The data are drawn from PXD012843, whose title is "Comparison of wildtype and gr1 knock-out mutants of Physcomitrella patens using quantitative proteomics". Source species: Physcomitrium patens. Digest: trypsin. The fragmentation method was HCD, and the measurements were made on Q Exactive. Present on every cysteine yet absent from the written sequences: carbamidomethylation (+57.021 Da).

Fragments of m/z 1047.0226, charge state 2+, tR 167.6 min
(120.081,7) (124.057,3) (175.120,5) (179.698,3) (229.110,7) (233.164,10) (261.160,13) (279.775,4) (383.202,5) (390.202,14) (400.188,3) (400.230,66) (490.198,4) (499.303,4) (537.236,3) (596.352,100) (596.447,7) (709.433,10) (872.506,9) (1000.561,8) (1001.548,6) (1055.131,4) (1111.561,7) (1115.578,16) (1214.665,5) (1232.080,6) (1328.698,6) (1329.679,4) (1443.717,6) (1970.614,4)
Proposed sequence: IFELM(ox)DNVDQYIPVPQR, 99%
Molecular formula: C94H145N23O29S | Calculated mass: 2092.0299 Da | Precursor error: +0.3 ppm | Share of listed intensity explained: 83% | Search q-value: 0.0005 | Observed mass: 2092.031 Da
Fragment assignments: 596.35 is y5; 400.23 is y3; 1115.58 is y9; 390.20 is b3; 261.16 is b2; 709.43 is y6; 233.16 is a2; 872.51 is y7; 1000.56 is y8; 120.08 is immonium F; 1443.72 is y12; 1328.70 is y11; 175.12 is y1; 1214.67 is y10; 383.20 is y3-NH3; 499.30 is y4; 490.20 is internal LM(ox)DN; 537.24 is internal FELM(ox)